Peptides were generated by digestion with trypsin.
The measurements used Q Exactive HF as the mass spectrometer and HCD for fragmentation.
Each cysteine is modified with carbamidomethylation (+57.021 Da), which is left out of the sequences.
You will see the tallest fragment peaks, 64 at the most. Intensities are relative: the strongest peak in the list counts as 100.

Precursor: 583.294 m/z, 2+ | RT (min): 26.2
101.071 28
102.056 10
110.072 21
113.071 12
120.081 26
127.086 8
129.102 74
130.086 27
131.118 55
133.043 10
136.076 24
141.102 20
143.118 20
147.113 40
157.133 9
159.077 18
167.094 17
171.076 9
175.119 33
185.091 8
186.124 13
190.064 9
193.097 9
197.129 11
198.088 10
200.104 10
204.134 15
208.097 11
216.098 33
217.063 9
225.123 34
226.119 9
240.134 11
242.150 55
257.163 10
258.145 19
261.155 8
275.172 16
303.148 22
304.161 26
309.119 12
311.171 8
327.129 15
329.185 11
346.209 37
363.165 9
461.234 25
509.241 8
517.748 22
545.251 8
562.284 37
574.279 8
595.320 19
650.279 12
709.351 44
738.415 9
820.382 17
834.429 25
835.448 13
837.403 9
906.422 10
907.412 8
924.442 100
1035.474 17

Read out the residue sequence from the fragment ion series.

The 2+ precursor at m/z 583.294 corresponds to a neutral mass of 1164.573 Da.

Start at 19.018 (water plus a proton) and follow the y series from the C-terminus:
y1 147.113: +128.095 = K
y2 275.172: +128.059 = Q
y3 346.209: +71.037 = A
y4 461.234: +115.025 = D
y5 562.284: +101.050 = T
y6 709.351: +147.067 = F
y7 837.403: +128.052 = Q
y8 924.442: +87.039 = S
From the end of the y ladder to the whole peptide (MH+): 241.14 = perhaps L/I + Q (order unknown)

The b-ion series, read from the N-terminus, with a start of 1.007 (one proton):
b2 242.150: +241.143 = perhaps L/I + Q (order unknown)
b3 329.185: +87.035 = S
b(n) 820.382: +491.197 = an unassigned stretch
Gap from the last b ion to MH+ - H2O: 327.19 = an unassigned stretch

From these steps alone: {241.143}SQFTDAQK.

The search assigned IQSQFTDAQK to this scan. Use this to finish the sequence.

The gap of 241.143 is IQ, calculated 241.143.
Total: 1164.578 Da calculated, 1164.573 Da from the precursor.

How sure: very high
Interpreted peaks: 101.07: imm(Q), 120.08: imm(F), 129.10: y1-H2O, 130.09: y1-NH3, 147.11: y1, 198.09: int QS-H2O, 200.10: int AQ, 216.10: int QS, 225.12: b2-NH3, 242.15: b2, 257.16: y2-H2O, 258.15: y2-NH3, 275.17: y2, 311.17: b3-H2O, 329.19: b3, 346.21: y3, 363.17: int SQF, 461.23: y4, 517.75: y9-H2O++, 545.25: y5-NH3, 562.28: y5, 709.35: y6, 820.38: b7, 837.40: y7, 906.42: y8-H2O, 907.41: y8-NH3, 924.44: y8, 1035.47: y9-NH3